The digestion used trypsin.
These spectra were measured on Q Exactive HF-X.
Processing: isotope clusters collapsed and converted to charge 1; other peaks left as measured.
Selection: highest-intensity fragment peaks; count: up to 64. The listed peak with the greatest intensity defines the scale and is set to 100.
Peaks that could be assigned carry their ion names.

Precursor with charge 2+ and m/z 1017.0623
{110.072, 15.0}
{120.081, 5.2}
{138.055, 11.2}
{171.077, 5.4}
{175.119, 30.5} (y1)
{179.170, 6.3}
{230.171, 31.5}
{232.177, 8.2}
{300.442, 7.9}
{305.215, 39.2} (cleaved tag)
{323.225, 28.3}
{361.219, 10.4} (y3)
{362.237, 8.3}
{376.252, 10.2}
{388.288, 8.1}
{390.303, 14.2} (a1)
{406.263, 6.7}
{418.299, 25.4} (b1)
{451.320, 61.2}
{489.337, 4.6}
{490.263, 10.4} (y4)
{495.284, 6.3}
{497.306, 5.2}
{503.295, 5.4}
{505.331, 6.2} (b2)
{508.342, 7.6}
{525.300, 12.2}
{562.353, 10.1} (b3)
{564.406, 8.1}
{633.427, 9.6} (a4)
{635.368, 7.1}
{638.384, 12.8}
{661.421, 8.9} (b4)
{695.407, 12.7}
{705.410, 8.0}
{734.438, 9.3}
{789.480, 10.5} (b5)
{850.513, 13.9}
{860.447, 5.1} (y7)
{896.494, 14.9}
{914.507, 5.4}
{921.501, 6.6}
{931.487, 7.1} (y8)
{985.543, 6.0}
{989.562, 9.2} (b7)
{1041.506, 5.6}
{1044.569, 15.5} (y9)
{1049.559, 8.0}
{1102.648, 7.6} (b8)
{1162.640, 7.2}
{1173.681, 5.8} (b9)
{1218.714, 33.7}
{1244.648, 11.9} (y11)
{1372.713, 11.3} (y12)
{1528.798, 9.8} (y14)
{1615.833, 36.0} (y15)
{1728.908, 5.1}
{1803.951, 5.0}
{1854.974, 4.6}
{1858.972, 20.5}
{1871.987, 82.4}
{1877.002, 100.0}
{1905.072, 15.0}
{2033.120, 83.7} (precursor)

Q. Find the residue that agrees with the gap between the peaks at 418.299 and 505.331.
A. Here the gap is 87.032, a match for serine (S) with its residue mass of 87.032.

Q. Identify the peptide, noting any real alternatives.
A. [TMTpro]-LSGVQAELALQEESVR (firm, 99%)

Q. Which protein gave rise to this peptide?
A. Rootletin (CROCC, Q5TZA2), residues 1574 to 1589.

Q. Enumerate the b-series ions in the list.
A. b1, b2, b3, b4, b5, b7, b8 and b9.

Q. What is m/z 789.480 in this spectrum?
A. The ion b5 accounts for m/z 789.480: the first 5 residues (LSGVQ), charge 1+.

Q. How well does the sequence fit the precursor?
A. -1.2 ppm, based on a calculated m/z of 1017.0635.